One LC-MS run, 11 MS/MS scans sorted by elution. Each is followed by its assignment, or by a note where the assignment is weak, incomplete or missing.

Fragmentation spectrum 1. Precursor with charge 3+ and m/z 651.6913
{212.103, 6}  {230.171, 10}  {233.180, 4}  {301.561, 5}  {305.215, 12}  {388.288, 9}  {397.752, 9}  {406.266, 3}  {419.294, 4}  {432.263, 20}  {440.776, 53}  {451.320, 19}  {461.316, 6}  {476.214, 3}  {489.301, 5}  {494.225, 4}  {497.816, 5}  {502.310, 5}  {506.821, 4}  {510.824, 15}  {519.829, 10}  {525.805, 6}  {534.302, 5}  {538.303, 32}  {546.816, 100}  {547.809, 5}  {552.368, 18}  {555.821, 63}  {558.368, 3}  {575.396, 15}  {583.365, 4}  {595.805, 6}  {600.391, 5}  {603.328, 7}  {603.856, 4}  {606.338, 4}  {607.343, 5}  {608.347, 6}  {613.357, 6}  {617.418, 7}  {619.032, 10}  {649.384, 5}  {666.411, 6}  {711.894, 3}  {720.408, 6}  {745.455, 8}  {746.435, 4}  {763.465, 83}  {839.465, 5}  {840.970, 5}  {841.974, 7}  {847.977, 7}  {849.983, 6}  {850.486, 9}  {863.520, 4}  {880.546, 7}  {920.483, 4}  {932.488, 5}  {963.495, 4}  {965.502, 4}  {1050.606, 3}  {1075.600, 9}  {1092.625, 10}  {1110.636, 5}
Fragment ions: 451.32 = y1 +K(+304.21), 552.37 = y2 +T, 666.41 = y3 +N, 763.47 = y4 +P, 461.32 = b1 +(+304.21)-R, 617.42 = b2 +R, 406.27 = b4(2+) +PP, 595.81 = b7(2+) +S(+79.97)PD, 649.38 = y3-17, 745.46 = y4-18, 746.44 = y4-17, 600.39 = b2-17, 397.75 = b4-17(2+), 880.55 = b5-98, 440.78 = b5-98(2+), 489.30 = b6-98(2+), 1092.63 = b7-98, 546.82 = b7-98(2+), 619.03 = p-98(3+), 212.10 = internal PN, 305.22 = intact tag
Candidates, best first:
1. (+304.21)-RRPPS(+79.97)PDPNTK(+304.21) (0.99)
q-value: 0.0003
Observed mass: 1952.052 Da

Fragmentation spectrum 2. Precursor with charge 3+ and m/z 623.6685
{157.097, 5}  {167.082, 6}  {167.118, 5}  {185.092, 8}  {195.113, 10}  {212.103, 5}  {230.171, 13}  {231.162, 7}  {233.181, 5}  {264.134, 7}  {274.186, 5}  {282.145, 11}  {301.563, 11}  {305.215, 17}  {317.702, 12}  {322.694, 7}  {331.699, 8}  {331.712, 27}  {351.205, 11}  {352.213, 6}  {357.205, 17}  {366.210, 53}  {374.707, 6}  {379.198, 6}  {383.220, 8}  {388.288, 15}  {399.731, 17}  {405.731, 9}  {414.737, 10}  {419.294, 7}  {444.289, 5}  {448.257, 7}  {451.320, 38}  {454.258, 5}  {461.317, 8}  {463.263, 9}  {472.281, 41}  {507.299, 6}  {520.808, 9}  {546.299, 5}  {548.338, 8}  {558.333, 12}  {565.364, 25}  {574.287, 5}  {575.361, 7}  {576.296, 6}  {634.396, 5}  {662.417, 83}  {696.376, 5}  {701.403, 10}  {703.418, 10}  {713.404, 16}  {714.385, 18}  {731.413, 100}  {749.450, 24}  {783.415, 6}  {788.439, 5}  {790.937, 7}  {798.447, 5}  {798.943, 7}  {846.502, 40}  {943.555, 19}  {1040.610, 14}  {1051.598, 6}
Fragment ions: 451.32 = y1 +K(+304.21), 565.36 = y2 +N, 662.42 = y3 +P, 331.71 = y3(2+), 749.45 = y4 +S, 846.50 = y5 +P, 943.56 = y6 +P, 472.28 = y6(2+), 1040.61 = y7 +P, 520.81 = y7(2+), 461.32 = b1 +(+304.21)-R, 231.16 = b1(2+), 575.36 = b2 +N, 331.70 = b3(2+) +S, 548.34 = y2-17, 558.33 = b2-17, 322.69 = b3-18(2+), 731.41 = b4-98, 366.21 = b4-98(2+), 414.74 = b5-98(2+), 463.26 = b6-98(2+), 634.40 = a3, 157.10 = internal PS-28, 167.08 = internal PS-18, 167.12 = internal PP-28, 185.09 = internal PS, 195.11 = internal PP, 212.10 = internal PN, 264.13 = internal PPS-18, 282.15 = internal PPS, 379.20 = internal PPPS, 305.22 = intact tag
Candidates, best first:
1. (+304.21)-RNSS(+79.97)PPPSPNK(+304.21) (0.85)
2. (+304.21)-RNS(+79.97)SPPPSPNK(+304.21) (0.15)
Too few site-determining ions to place the modification firmly.
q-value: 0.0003
Observed mass: 1867.984 Da

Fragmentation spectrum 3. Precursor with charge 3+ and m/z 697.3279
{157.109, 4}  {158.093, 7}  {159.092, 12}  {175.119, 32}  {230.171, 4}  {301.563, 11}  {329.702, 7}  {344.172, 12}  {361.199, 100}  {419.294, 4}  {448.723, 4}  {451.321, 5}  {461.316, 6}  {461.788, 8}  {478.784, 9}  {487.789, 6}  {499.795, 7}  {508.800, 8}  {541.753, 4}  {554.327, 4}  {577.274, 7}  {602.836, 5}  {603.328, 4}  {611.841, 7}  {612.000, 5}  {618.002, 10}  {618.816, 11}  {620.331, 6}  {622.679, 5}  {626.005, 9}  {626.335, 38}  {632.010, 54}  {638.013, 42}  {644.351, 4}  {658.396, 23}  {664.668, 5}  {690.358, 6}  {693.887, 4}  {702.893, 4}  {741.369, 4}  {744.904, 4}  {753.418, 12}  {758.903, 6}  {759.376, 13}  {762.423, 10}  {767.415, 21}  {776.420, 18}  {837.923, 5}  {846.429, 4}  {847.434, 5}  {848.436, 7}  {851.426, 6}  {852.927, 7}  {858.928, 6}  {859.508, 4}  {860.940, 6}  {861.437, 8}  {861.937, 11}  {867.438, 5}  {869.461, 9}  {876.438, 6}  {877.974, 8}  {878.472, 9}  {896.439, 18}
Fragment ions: 175.12 = y1 +R, 361.20 = y2 +W, 577.27 = y4 +SE, 690.36 = y5 +I, 461.32 = b1 +(+304.21)-R, 157.11 = y1-18, 158.09 = y1-17, 344.17 = y2-17, 759.38 = y6-98, 896.44 = y7-98, 448.72 = y7-98(2+), 618.82 = y10-98(2+), 658.40 = b4-98, 329.70 = b4-98(2+), 499.80 = b7-98(2+), 664.67 = p-98(3+), 159.09 = W immonium
Candidates, best first:
1. (+304.21)-RGAS(+79.97)PSRHS(+79.97)ISEWR (0.95)
2. (+304.21)-RGAS(+79.97)PSRHSIS(+79.97)EWR (0.05)
Too few site-determining ions to place the modification firmly.
Observed mass: 2088.962 Da

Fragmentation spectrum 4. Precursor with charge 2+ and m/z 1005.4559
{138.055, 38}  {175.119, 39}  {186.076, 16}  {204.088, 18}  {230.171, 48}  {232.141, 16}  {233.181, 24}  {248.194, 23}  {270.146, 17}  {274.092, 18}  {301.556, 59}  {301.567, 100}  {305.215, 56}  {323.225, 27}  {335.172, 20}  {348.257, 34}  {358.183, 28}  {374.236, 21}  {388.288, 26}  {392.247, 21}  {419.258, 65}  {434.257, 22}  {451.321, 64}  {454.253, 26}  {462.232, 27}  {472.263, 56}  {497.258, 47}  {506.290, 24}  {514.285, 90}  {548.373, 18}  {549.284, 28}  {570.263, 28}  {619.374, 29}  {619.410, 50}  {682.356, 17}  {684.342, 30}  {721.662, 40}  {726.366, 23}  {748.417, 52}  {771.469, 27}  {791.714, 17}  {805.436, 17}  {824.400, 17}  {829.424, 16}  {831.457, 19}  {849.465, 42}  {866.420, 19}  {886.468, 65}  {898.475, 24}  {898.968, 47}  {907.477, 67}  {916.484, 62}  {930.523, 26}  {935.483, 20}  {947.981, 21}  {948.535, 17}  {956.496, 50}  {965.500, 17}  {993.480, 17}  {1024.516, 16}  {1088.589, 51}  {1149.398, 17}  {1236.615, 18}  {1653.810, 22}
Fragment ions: 175.12 = y1 +R, 232.14 = y2 +G, 419.26 = b1 +(+304.21)-N, 506.29 = b2 +S, 619.37 = b3 +L, 748.42 = b4 +E, 849.47 = b5 +T, 948.54 = b6 +V, 514.29 = y5-98, 726.37 = y7-98, 831.46 = b5-18, 930.52 = b6-18, 1088.59 = b8-98, 305.22 = intact tag
Candidates, best first:
1. (+304.21)-NSLETVGT(+79.97)PDS(+79.97)GRGR (0.99)
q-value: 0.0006
Observed mass: 2008.897 Da

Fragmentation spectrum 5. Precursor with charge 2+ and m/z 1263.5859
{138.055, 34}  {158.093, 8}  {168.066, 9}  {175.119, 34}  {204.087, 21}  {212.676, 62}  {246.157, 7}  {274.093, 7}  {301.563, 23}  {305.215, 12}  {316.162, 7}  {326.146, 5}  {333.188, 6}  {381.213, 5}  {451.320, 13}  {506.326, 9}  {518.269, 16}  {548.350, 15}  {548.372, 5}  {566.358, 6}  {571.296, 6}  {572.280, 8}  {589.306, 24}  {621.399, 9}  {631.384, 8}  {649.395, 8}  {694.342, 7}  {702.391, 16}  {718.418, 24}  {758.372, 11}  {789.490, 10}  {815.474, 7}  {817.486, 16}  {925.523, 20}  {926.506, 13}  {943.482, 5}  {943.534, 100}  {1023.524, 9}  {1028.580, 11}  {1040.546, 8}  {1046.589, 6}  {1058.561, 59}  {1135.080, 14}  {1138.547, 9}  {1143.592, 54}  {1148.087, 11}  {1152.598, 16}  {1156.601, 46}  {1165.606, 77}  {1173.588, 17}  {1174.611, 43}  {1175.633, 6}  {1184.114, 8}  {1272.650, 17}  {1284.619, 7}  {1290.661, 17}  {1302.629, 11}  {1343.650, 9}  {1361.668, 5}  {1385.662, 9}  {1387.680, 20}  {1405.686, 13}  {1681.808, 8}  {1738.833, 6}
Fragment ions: 175.12 = y1 +R, 246.16 = y2 +A, 333.19 = y3 +S, 518.27 = y5 +GQ, 589.31 = y6 +A, 702.39 = y7 +I, 815.47 = y8 +L, 943.53 = y9 +Q, 1058.56 = y10 +D, 1173.59 = y11 +D, 1302.63 = y12 +E, 548.35 = b2 +(+304.21)-SR, 649.40 = b3 +T, 158.09 = y1-17, 316.16 = y3-17, 571.30 = y6-18, 572.28 = y6-17, 925.52 = y9-18, 926.51 = y9-17, 1040.55 = y10-18, 1284.62 = y12-18, 1385.66 = y13-98, 631.38 = b3-18, 718.42 = b4-98, 817.49 = b5-98, 621.40 = a3, 305.22 = intact tag
Candidates, best first:
1. (+304.21)-SRTS(+79.97)VQT(+79.97)EDDQLIAGQSAR (0.85)
2. (+304.21)-SRT(+79.97)SVQT(+79.97)EDDQLIAGQSAR (0.10)
Too few site-determining ions to place the modification firmly.
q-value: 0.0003
Observed mass: 2525.157 Da

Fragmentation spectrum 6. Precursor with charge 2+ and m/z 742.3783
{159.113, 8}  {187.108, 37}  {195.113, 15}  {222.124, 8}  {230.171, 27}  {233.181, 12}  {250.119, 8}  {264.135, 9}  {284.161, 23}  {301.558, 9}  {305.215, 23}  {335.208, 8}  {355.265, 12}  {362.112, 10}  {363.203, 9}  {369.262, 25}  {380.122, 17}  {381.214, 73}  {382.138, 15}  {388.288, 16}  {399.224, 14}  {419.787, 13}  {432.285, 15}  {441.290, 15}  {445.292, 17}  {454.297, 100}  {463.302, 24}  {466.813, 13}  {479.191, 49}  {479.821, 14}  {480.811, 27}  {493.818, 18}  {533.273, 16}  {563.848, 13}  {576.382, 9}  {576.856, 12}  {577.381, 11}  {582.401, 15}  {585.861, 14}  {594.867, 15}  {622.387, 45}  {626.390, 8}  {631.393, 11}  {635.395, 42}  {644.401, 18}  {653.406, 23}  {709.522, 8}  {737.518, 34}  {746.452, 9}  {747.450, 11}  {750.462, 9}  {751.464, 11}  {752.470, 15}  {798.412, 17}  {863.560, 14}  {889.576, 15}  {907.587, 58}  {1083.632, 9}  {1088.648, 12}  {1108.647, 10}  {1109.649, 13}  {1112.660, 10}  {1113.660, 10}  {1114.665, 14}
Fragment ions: 382.14 = y3 +PS(+79.97)V, 479.19 = y4 +P, 737.52 = b1 +(+304.21)-K(+304.21), 187.11 = y2-98, 284.16 = y3-98, 381.21 = y4-98, 907.59 = b3-98, 709.52 = a1, 362.11 = internal S(+79.97)PP, 305.22 = intact tag
Candidates, best first:
1. (+304.21)-K(+304.21)TS(+79.97)PPS(+79.97)V (0.99)
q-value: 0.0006
Observed mass: 1482.742 Da

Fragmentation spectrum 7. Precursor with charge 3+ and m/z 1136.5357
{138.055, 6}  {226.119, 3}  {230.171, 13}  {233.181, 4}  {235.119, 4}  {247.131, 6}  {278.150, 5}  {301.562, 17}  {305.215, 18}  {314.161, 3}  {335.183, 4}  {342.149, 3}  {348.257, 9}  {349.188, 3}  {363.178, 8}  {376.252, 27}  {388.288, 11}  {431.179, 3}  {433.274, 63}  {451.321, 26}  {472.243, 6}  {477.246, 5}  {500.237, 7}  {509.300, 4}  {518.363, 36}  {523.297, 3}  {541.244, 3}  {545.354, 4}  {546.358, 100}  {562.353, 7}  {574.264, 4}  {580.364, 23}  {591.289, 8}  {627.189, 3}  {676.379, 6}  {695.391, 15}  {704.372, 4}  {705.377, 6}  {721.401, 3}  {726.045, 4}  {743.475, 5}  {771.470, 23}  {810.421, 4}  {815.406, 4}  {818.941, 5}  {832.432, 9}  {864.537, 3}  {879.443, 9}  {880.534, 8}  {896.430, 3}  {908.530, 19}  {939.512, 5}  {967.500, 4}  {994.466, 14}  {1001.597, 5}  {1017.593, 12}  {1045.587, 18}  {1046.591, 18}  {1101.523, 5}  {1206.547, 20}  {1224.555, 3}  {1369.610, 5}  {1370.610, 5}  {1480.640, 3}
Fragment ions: 451.32 = y1 +K(+304.21), 580.36 = y2 +E, 695.39 = y3 +D, 810.42 = y4 +D, 376.25 = b1 +(+304.21)-A, 433.27 = b2 +G, 546.36 = b3 +I, 771.47 = b5 +PQ, 908.53 = b6 +H, 1045.59 = b7 +H, 523.30 = b7(2+), 562.35 = y2-18, 879.44 = y5-98, 994.47 = y6-98, 1206.55 = y8-98, 1369.61 = y9-98, 348.26 = a1, 518.36 = a3, 743.48 = a5, 880.53 = a6, 1017.59 = a7, 226.12 = internal PQ, 235.12 = internal HP, 342.15 = internal PPM(+15.99), 363.18 = internal PQH, 500.24 = internal PQHH, 541.24 = internal PPM(+15.99)AQ, 305.22 = intact tag, 1046.59 = b7+i, 1370.61 = y9-98+i
Candidates, best first:
1. (+304.21)-AGIPQHHPPM(+15.99)AQNLQYPDDS(+79.97)DDEK(+304.21) (0.99)
Observed mass: 3406.585 Da

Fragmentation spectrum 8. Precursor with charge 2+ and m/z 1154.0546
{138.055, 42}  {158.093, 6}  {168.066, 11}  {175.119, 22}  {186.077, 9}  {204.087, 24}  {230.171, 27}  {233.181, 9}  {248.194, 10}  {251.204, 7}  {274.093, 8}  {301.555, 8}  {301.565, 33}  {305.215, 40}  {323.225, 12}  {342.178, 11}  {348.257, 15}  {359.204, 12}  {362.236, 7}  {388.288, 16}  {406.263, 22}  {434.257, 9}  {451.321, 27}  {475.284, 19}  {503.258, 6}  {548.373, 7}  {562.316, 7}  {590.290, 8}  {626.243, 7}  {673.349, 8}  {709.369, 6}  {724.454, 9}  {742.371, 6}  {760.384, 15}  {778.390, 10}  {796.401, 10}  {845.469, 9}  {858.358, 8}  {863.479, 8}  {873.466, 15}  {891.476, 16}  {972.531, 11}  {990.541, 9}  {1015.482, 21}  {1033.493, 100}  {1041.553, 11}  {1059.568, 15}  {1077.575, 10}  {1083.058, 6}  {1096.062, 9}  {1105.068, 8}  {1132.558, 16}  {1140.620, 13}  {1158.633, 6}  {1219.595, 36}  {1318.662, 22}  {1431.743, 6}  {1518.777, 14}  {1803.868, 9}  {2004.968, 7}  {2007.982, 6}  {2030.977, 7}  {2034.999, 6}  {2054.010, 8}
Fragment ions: 175.12 = y1 +R, 359.20 = y3 +PS, 503.26 = y5 +GS, 590.29 = y6 +S, 1033.49 = y11, 1132.56 = y12 +V, 1219.60 = y13 +S, 1318.66 = y14 +V, 1431.74 = y15 +I, 1518.78 = y16 +S, 406.26 = b1 +(+304.21)-T, 158.09 = y1-17, 342.18 = y3-17, 1015.48 = y11-18, 1803.87 = y19-98, 475.28 = b2-98, 562.32 = b3-98, 778.39 = b5-98, 858.36 = b5-18, 891.48 = b6-98, 990.54 = b7-98, 1077.58 = b8-98, 1105.07 = p-98(2+), 305.22 = intact tag
Candidates, best first:
1. (+304.21)-TS(+79.97)SESIVSVPASSTSGSPSR (0.65)
2. (+304.21)-TSS(+79.97)ESIVSVPASSTSGSPSR (0.25)
3. (+304.21)-TSSES(+79.97)IVSVPASSTSGSPSR (0.05)
Too few site-determining ions to place the modification firmly.
Observed mass: 2306.095 Da

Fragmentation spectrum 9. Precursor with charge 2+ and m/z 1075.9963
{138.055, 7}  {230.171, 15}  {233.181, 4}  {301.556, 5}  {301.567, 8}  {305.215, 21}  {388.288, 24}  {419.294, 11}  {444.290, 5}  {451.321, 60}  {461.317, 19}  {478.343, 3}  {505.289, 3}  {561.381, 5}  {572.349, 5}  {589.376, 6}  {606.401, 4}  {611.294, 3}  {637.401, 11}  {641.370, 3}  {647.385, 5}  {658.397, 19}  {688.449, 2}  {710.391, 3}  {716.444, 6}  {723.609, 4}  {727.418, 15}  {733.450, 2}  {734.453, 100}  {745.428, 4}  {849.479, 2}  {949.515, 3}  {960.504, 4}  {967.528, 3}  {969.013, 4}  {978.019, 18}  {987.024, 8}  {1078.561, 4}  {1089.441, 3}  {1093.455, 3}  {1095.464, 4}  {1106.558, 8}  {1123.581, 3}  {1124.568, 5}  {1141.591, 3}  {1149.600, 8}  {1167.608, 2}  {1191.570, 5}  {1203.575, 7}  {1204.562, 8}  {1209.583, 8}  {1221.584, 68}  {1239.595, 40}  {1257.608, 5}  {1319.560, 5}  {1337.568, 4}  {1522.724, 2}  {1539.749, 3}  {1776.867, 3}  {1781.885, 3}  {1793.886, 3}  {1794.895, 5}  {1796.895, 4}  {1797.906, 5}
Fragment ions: 451.32 = y1 +K(+304.21), 637.40 = y2 +W, 734.45 = y3 +P, 849.48 = y4 +D, 1141.59 = y6 +YE, 461.32 = b1 +(+304.21)-R, 589.38 = b2 +Q, 716.44 = y3-18, 960.50 = y5-18, 1123.58 = y6-18, 1124.57 = y6-17, 572.35 = b2-17, 658.40 = b3-98, 745.43 = b4-98, 1319.56 = b8-98, 561.38 = a2, 305.22 = intact tag
Candidates, best first:
1. (+304.21)-RQS(+79.97)SS(+79.97)YEDPWK(+304.21) (0.60)
2. (+304.21)-RQSS(+79.97)S(+79.97)YEDPWK(+304.21) (0.35)
Too few site-determining ions to place the modification firmly.
Observed mass: 2149.978 Da

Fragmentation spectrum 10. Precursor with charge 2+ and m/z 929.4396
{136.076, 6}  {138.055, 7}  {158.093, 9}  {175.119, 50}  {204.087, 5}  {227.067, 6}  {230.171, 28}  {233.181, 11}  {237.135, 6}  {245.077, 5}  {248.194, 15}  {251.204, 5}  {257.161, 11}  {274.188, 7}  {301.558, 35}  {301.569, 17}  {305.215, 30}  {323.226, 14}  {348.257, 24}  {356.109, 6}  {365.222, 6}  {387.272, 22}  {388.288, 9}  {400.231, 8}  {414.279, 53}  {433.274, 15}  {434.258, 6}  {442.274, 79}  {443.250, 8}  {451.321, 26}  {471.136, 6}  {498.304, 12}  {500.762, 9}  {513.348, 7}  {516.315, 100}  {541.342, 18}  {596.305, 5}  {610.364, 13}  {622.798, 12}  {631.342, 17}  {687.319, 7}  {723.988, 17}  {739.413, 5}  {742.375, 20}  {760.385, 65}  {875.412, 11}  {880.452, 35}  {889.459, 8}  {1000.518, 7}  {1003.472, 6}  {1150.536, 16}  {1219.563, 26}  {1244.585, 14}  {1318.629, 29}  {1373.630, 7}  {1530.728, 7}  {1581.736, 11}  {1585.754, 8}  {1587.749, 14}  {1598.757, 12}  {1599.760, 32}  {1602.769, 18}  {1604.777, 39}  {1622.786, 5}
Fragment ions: 175.12 = y1 +R, 274.19 = y2 +V, 387.27 = y3 +I, 516.32 = y4 +E, 631.34 = y5 +D, 760.39 = y6 +E, 875.41 = y7 +D, 1003.47 = y8 +Q, 1150.54 = y9 +F, 442.27 = b1 +(+304.21)-H, 541.34 = b2 +V, 158.09 = y1-17, 257.16 = y2-17, 498.30 = y4-18, 742.38 = y6-18, 1219.56 = y10-98, 1318.63 = y11-98, 610.36 = b3-98, 1000.52 = b6-98, 500.76 = b6-98(2+), 1244.59 = b8-98, 622.80 = b8-98(2+), 1373.63 = b9-98, 687.32 = b9-98(2+), 414.28 = a1, 513.35 = a2, 880.45 = p-98(2+), 227.07 = internal DE-18, 245.08 = internal DE, 305.22 = intact tag
Candidates, best first:
1. (+304.21)-HVS(+79.97)FQDEDEIVR (0.99)
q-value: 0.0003
Observed mass: 1856.865 Da

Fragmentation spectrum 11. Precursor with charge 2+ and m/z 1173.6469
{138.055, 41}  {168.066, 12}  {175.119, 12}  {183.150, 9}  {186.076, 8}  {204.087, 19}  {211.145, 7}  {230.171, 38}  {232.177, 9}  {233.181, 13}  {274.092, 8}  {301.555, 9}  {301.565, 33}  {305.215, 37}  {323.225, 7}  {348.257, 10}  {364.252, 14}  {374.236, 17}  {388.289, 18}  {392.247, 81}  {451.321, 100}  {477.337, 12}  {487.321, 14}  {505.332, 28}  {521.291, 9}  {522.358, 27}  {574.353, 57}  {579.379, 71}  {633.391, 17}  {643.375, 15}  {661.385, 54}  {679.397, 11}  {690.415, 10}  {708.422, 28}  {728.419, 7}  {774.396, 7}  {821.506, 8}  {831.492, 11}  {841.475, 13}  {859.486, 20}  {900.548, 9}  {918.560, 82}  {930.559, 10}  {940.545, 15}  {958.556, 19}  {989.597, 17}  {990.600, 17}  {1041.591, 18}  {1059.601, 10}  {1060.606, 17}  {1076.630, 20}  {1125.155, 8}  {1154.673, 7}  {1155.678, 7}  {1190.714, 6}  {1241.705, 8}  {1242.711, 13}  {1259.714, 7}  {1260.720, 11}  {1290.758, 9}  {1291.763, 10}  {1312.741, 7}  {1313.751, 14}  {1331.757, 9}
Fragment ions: 451.32 = y1 +K(+304.21), 522.36 = y2 +A, 579.38 = y3 +G, 708.42 = y4 +E, 821.51 = y5 +L, 918.56 = y6 +P, 989.60 = y7 +A, 1076.63 = y8 +S, 1290.76 = y10 +TL, 392.25 = b1 +(+304.21)-S, 505.33 = b2 +L, 690.42 = y4-18, 900.55 = y6-18, 487.32 = b2-18, 574.35 = b3-98, 661.39 = b4-98, 859.49 = b6-98, 958.56 = b7-98, 1059.60 = b8-98, 1259.71 = b10-98, 364.25 = a1, 477.34 = a2, 183.15 = internal PL-28, 211.15 = internal PL, 305.22 = intact tag, 990.60 = y7+i, 1260.72 = b10-98+i, 1291.76 = y10+i
Candidates, best first:
1. (+304.21)-SLS(+79.97)SPTVTLSAPLEGAK(+304.21) (0.45)
2. (+304.21)-SLSSPT(+79.97)VTLSAPLEGAK(+304.21) (0.30)
3. (+304.21)-SLSS(+79.97)PTVTLSAPLEGAK(+304.21) (0.20)
Too few site-determining ions to place the modification firmly.
Observed mass: 2345.279 Da

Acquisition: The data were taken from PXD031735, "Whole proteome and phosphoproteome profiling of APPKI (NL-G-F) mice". The sample originates from Mus musculus. Protease for the digest: trypsin. Measured on Q Exactive HF (HCD).